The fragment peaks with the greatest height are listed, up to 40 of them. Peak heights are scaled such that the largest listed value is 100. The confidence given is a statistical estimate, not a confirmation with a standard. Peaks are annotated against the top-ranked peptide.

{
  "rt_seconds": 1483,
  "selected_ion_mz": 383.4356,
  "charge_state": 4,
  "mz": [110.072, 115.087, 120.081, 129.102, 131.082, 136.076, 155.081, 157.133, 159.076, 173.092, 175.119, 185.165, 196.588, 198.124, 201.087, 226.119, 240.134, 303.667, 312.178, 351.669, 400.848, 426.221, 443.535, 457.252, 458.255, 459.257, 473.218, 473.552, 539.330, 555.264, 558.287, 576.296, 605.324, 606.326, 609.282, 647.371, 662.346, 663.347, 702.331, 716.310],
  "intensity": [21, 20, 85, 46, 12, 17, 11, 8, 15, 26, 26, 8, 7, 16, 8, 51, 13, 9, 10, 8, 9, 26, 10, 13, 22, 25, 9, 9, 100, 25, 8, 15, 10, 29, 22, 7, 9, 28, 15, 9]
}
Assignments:
m/z 110.072: immonium H
m/z 120.081: immonium F
m/z 157.133: a2
m/z 175.119: y1
m/z 312.178: y2
m/z 351.669: y5^2
m/z 426.221: y3
m/z 473.218: y11^3
m/z 473.552: y11^3 13C
m/z 555.264: y4
m/z 609.282: y9^2
m/z 702.331: y5
Best match: IAEKEEEFENHR [secure, 99%]
PTMs: none
Molecular formula: C65H99N19O24
Calculated monoisotopic mass: 1529.7110 Da
Backbone bonds with an ion: 7 of 11
Order not shown by the fragments: A2-E3, K4-E7

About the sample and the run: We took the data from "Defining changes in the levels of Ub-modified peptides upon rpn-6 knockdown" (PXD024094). Sampled organism(s): Caenorhabditis elegans. Sample conditions: material: whole worms; genotype: wild type; time: day 5 of adulthood; extract: diGly (K-ε-GG) peptide enrichment; treatment: vector RNAi (control). The proteins were cleaved with trypsin. These are HCD spectra acquired on Q Exactive HF.